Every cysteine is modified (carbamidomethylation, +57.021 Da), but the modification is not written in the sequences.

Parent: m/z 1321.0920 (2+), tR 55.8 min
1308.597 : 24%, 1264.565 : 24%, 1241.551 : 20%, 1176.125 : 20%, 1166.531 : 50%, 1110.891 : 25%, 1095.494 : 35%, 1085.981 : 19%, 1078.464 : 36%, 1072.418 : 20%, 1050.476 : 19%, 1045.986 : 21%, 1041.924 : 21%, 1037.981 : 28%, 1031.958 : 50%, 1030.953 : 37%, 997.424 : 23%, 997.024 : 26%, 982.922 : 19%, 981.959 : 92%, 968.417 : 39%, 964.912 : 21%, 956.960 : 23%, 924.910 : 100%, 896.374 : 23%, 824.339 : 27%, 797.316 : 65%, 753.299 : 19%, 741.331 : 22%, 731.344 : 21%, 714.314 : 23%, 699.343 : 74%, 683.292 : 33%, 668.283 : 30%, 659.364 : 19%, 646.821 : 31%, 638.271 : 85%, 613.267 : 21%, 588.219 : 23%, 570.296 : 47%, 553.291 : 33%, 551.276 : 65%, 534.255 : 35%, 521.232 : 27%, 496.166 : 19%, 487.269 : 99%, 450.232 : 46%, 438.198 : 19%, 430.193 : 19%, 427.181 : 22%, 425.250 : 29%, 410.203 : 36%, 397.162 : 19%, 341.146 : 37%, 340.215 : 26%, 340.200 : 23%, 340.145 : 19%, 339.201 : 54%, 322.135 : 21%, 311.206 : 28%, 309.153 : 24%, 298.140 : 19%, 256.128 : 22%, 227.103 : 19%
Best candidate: [Acetyl]-AEPLQPDPGAAEDAAAQAVET[Phospho]PGWK
Conf.: almost certain, 99%
Modifications: acetylation on the N-terminus and phosphorylation on T21 | Calculated mass: 2640.1745 Da | Precursor mass error: -1.9 ppm | Share of listed intensity explained: 44% | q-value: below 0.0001 | From protein: Heme-binding protein 2 (HEBP2, Q9Y5Z4) | Protein positions: 2-26 | Taxon: Homo sapiens | Neutral mass: 2640.169 Da | Residues whose order the peaks leave open: E2-P3, L4-Q5, P6-D7, P8-D13, Q17-A18, P22-K25
Explained peaks: 487.269 is y(4), 668.283 is y(5), 797.316 is y(6), 896.374 is y(7), 1095.494 is y(9), 1166.531 is y(10), 1308.597 is y(12), 924.910 is y(18)^2+, 1030.953 is y(20)^2+, 1264.565 is y(24)^2+, 340.145 is b(3), 570.296 is y(5)-H3PO4, 699.343 is y(6)-H3PO4, 1078.464 is y(9)-NH3, 981.959 is y(20)-H3PO4^2+, 1045.986 is y(21)-H3PO4^2+, 1085.981 is y(21)-H2O^2+, 322.135 is b(3)-H2O, 339.201 is int. PLQ, 341.146 is int. QPD, 438.198 is int. QPDP

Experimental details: Derived from Homo sapiens. Proteolysis: trypsin. The experiment used autoflex as its mass spectrometer.